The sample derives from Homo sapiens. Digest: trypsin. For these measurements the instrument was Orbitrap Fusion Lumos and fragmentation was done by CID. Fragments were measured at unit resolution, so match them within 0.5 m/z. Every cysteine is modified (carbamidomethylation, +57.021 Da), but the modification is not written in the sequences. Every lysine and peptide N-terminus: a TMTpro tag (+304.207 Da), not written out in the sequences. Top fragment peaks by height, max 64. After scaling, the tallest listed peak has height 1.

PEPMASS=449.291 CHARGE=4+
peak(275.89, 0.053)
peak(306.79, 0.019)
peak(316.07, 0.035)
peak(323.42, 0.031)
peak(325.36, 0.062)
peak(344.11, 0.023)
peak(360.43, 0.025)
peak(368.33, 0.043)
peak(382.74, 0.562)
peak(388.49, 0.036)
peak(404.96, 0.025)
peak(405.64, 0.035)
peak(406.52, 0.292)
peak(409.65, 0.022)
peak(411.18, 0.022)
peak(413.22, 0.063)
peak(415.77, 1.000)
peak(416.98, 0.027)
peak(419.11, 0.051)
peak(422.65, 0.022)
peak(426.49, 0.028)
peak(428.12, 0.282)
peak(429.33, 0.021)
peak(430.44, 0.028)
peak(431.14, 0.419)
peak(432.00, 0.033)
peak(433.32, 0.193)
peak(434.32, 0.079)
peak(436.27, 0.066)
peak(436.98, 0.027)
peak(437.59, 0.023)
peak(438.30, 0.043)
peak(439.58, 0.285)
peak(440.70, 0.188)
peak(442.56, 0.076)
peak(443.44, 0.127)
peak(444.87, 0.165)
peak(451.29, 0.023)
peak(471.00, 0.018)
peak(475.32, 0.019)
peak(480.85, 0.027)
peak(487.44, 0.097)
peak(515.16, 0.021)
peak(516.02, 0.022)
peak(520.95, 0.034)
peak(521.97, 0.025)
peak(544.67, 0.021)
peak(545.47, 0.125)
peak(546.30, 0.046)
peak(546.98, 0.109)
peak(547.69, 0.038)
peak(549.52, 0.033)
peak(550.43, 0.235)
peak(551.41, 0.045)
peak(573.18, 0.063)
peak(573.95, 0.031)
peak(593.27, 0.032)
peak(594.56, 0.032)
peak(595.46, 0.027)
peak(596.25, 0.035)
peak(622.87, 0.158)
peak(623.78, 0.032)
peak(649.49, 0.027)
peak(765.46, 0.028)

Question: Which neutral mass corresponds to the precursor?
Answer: Using (m/z − 1.00728) × 4, the mass is 1793.135 Da.

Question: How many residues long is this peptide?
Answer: The peptide has 8 residues.

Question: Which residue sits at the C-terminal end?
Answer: Lysine (K)

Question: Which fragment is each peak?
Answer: 451.29 -> y1 +K, 550.43 -> y2 +V, 649.49 -> y3 +V, 487.44 -> b3²⁺ +KVH, 622.87 -> b6²⁺ +GDV, 415.77 -> b6³⁺, 433.32 -> y1-H2O, 382.74 -> y4²⁺ or b5³⁺, 444.87 -> precursor-H2O⁴⁺, 551.41 -> y2+i

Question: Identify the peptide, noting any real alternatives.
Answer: {"KVHGDVVK": 0.95}

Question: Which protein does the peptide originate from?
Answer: Inositol 1,4,5-trisphosphate-gated calcium channel ITPR3 (ITPR3, Q14573), residues 110 to 117.

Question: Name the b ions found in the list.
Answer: b3 and b6.